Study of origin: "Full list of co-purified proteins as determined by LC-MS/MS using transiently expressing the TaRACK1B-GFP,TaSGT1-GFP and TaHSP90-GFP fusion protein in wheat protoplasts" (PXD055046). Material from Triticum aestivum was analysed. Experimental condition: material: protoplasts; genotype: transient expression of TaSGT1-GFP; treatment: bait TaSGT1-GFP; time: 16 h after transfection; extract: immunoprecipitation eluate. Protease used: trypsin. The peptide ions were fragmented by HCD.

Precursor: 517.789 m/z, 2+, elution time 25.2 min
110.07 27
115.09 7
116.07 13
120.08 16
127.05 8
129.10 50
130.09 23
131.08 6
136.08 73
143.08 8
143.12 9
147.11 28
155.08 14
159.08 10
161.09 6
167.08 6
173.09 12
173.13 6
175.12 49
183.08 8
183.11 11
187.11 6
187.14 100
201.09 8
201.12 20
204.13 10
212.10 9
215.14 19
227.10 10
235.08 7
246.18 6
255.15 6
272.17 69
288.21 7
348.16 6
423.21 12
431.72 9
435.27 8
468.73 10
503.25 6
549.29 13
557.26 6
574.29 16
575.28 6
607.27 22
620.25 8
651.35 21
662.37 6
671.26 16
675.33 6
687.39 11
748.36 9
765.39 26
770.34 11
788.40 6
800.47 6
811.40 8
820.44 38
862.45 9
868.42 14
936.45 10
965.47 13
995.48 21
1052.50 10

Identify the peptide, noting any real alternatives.
TISAISSEVK
Assignment confidence: 0.98

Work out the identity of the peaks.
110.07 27 ?
115.09 7 ?
116.07 13 ?
120.08 16 ?
127.05 8 ?
129.10 50 y1-H2O
130.09 23 y1-NH3
131.08 6 ?
136.08 73 ?
143.08 8 ?
143.12 9 ?
147.11 28 y1
155.08 14 ?
159.08 10 ?
161.09 6 ?
167.08 6 ?
173.09 12 ?
173.13 6 ?
175.12 49 ?
183.08 8 ?
183.11 11 ?
187.11 6 ?
187.14 100 a2
201.09 8 ?
201.12 20 ?
204.13 10 ?
212.10 9 ?
215.14 19 b2
227.10 10 ?
235.08 7 ?
246.18 6 y2
255.15 6 ?
272.17 69 ?
288.21 7 ?
348.16 6 ?
423.21 12 ?
431.72 9 ?
435.27 8 ?
468.73 10 ?
503.25 6 ?
549.29 13 y5
557.26 6 ?
574.29 16 ?
575.28 6 ?
607.27 22 ?
620.25 8 ?
651.35 21 ?
662.37 6 y6
671.26 16 ?
675.33 6 ?
687.39 11 ?
748.36 9 ?
765.39 26 ?
770.34 11 ?
788.40 6 ?
800.47 6 ?
811.40 8 ?
820.44 38 y8
862.45 9 ?
868.42 14 ?
936.45 10 ?
965.47 13 ?
995.48 21 ?
1052.50 10 ?
Looks chimeric with: GDPNSEFIR [z=2] - y1 175.12, y2 288.21, y3 435.27, y5 651.35, y6 765.39, y7 862.45